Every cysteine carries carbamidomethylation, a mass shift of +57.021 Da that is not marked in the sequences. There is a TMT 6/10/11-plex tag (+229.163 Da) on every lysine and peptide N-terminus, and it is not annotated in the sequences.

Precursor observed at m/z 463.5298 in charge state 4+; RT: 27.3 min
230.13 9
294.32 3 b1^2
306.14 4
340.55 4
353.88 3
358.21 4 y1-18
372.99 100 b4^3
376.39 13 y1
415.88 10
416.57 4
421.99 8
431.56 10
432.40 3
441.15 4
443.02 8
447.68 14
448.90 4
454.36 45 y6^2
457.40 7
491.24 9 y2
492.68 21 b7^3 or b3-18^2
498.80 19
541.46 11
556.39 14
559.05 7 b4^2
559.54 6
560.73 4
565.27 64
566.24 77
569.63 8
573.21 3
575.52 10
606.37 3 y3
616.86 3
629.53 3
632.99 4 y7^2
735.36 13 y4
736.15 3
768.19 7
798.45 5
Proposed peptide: KKGDEDDK - very high
PTMs: only the fixed ones
Molecular formula: C69[13C]16H143N15[15N]4O25
Calculated mass: 1850.0921 Da
Precursor mass error: -1.1 ppm
Cleavages seen: 6 of 7
Residues whose order the peaks leave open: G3-D4

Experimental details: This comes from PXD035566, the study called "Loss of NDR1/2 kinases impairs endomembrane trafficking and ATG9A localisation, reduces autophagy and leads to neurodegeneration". Derived from Mus musculus. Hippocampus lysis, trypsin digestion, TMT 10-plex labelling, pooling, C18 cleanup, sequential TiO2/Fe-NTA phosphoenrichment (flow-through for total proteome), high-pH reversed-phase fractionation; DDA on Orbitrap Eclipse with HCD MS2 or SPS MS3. Conditions of this sample: strain: C57BL/6J background; material: hippocampus; time: postnatal day 20; extract: total proteome (phospho-enrichment flow-through), high-pH reversed-phase fraction; tmt mix: 5 control and 5 Ndr1/2 double knockout hippocampi; fraction: high-pH fraction 4. Digestion was done with trypsin. The peptide ions were fragmented by CID; the mass spectrometer was Orbitrap Eclipse. Expect fragment mass errors of up to 0.5 m/z.